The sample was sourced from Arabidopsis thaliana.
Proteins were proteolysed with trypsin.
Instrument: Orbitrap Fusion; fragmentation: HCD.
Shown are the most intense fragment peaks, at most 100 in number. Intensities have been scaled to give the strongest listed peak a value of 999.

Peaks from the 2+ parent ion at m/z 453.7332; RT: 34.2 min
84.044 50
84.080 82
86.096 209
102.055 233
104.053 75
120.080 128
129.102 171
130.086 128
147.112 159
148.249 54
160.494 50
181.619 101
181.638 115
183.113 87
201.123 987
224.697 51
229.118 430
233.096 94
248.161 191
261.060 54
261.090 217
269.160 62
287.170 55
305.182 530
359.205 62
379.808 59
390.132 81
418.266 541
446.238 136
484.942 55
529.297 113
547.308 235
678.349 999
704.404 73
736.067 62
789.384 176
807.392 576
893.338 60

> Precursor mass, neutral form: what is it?
Mass (neutral) 905.452 Da, computed as (m/z − 1.00728) × 2.

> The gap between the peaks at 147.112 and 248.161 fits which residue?
Observed difference: 101.049. Matching residue: threonine (T). Residue mass: 101.048.

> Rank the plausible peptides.
VEMELGTK, 99%

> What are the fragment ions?
y6 (678.349), a2 (201.123), y7 (807.392), y4 (418.266), y3 (305.182), b2 (229.118), y5 (547.308), imm. E (102.055), internal EM (261.090), imm. L/I (86.096), y2 (248.161), y7-H2O (789.384), y1-H2O (129.102), y1 (147.112), y1-NH3 (130.086), y5-H2O (529.297), internal EM-CO (233.096), imm. K-NH3 (84.080), internal EME (390.132), imm. M (104.053), y3-H2O (287.170), imm. E-H2O (84.044)

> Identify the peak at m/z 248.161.
It is y2 at m/z 248.161: the last 2 residues (TK), charge 1+.

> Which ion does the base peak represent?
m/z 678.349 is identified as y6, representing the last 6 residues (MELGTK), charge 1+.